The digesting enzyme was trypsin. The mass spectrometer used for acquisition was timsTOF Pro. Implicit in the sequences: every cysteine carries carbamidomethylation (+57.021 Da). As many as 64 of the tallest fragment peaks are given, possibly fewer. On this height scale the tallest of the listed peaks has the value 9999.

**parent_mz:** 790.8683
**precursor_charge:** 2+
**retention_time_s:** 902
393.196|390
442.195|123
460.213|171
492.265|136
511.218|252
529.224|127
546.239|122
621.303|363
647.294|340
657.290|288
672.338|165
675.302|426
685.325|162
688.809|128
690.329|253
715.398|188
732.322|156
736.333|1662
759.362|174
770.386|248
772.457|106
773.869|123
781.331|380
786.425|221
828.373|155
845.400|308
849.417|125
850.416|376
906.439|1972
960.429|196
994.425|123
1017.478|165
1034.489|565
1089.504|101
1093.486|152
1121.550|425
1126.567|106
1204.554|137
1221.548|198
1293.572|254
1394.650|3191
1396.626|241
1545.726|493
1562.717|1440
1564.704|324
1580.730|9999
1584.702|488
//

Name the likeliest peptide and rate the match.
#1 SVTGDSQGIDEVM(ox)AR, probability 0.99

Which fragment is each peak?
393.196  y3+
442.195  b5-H2O+
492.265  y4+
529.224  b6-H2O+
621.303  y5+
647.294  y12++
657.290  b7-H2O+
672.338  y6-CH4SO+
675.302  b7+
688.809  y13-H2O++
732.322  b8+
736.333  y6+
828.373  b9-NH3+
845.400  b9+
849.417  y7+
906.439  y8+
960.429  b10+
1017.478  y9-NH3+
1034.489  y9+
1293.572  y12+
1580.730  parent+

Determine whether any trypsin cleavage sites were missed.
There are none.